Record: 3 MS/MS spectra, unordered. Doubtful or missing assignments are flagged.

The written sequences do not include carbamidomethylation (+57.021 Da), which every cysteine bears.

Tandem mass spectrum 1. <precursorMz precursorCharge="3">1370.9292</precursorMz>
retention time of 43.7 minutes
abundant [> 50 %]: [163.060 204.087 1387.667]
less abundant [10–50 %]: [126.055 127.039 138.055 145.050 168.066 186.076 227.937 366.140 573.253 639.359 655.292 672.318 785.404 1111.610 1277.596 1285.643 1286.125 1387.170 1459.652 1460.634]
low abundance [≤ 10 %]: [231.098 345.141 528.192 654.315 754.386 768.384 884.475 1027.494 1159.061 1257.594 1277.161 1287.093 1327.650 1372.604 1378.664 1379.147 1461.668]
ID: TENLDVIVN[+1540.5285]ISDTESWDQHVQK, 0.90
Modified residues: an N-glycan of composition HexNAc2Hex7 on N9 | Molecular formula: C168H268N32O86 | Monoisotopic mass: 4109.7581 Da | Share of listed intensity explained: 64% | Residues the ladder does not order: T1-E2, L4-D5, N9-I10, T13-E14, S15-W16, Q18-K22
Peak labels: 138.055 = ox HexNAc fragment | 168.066 = ox HexNAc-2H2O | 186.076 = ox HexNAc-H2O | 204.087 = ox HexNAc | 231.098 = b_2 | 345.141 = b_3 | 366.140 = ox HexHexNAc | 528.192 = ox Hex2HexNAc | 573.253 = b_5 | 639.359 = y_5 | 654.315 = b_6-H2O | 655.292 = b_6-NH3 | 672.318 = b_6 | 754.386 = y_6 | 768.384 = b_7-NH3 | 785.404 = b_7 | 884.475 = b_8 | 1027.494 = y_8 | 1111.610 = b_10 | 1257.594 = y_10 | 1285.643 = Y0++ | 1372.604 = y_11 | 1387.170 = Y1++ | 1387.667 = Y1++ iso1 | 1459.652 = y_12

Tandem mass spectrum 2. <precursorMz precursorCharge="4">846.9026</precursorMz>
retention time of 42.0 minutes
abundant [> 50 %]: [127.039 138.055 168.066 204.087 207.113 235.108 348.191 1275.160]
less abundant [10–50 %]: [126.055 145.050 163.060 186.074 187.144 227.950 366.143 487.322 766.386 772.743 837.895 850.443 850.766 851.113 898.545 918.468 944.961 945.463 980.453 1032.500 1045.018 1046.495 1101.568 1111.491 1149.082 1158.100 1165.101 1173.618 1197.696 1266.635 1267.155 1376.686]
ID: unknown

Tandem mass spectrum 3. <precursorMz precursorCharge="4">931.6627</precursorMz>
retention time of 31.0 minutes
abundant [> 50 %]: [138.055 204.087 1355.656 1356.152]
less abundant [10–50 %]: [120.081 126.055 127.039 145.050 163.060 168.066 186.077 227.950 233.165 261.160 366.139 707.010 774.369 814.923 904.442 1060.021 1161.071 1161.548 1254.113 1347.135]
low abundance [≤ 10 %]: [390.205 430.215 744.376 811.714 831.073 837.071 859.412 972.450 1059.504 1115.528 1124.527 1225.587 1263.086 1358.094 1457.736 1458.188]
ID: FLEPYN[+1216.4229]DSIQAQKNDVCRPGR, 0.90
Modified residues: an N-glycan of composition HexNAc2Hex5 on N6 | Molecular formula: C153H243N35O70S | Monoisotopic mass: 3722.6252 Da | Share of listed intensity explained: 57% | From protein: Sodium/potassium-transporting ATPase subunit beta-2 (Atp1b2, P14231) | Residues the ladder does not order: F1-L2, P4-D7, S8-N14, D15-R21
Peak labels: 120.081 = imm F | 138.055 = ox HexNAc fragment | 168.066 = ox HexNAc-2H2O | 186.077 = ox HexNAc-H2O | 204.087 = ox HexNAc | 233.165 = a_2 | 261.160 = b_2 | 366.139 = ox HexHexNAc | 390.205 = b_3 | 430.215 = y_7++ | 814.923 = y_14++ | 859.412 = y_7 | 1059.504 = y_18++ | 1115.528 = y_19-NH3++ | 1254.113 = Y0++ | 1355.656 = Y1++ | 1356.152 = Y1++ iso1

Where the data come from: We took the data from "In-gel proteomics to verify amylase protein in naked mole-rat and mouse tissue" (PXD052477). The study's record names Mus musculus and Heterocephalus glaber. The study asks how naked mole-rat hearts handle glycogen under anoxia and whether amylase protein is present in naked mole-rat and mouse organs. Heart, liver and brain homogenates from both species were separated by SDS-PAGE, and bands in the expected amylase size ranges were excised and analysed by proteomics to verify amylase. The enzyme used for digestion was trypsin. Instrument = Orbitrap Exploris 480; fragmentation = HCD.